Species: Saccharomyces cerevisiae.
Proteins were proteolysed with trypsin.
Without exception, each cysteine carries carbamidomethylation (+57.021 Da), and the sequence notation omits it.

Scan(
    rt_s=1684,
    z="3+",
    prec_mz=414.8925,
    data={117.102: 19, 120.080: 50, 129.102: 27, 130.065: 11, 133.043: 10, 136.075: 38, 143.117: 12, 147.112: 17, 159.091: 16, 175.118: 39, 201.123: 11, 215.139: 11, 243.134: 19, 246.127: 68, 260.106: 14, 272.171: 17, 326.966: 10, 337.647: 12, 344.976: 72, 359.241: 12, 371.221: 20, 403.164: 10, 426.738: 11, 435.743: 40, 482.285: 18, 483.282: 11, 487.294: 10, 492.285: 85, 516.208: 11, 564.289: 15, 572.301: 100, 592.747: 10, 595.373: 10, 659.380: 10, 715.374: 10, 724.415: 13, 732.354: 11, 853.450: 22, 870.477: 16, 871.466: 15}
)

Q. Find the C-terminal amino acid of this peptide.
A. Arginine, i.e. R.

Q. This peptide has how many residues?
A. It has 10 residues.

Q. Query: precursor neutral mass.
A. First m/z − 1.00728, then × 3: 1241.656 Da.

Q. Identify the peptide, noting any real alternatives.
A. VCIEEIARPR, secure

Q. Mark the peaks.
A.
133.043 immonium C(cam)
175.118 y1
215.139 int. IE-CO
243.134 int. IE
260.106 b2
272.171 y2
371.221 y6^2
403.164 int. CIE
426.738 y7-H2O^2
435.743 y7^2
482.285 y4-NH3
483.282 y8-H2O^2
492.285 y8^2
572.301 y9^2
724.415 y6-NH3
853.450 y7-NH3
870.477 y7

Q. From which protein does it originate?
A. Protein SQS1 (SQS1, P53866), residues 226 to 235.

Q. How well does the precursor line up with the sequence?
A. We calculate m/z 414.8923, so the error is +0.5 ppm.

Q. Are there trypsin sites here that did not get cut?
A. Zero missed sites.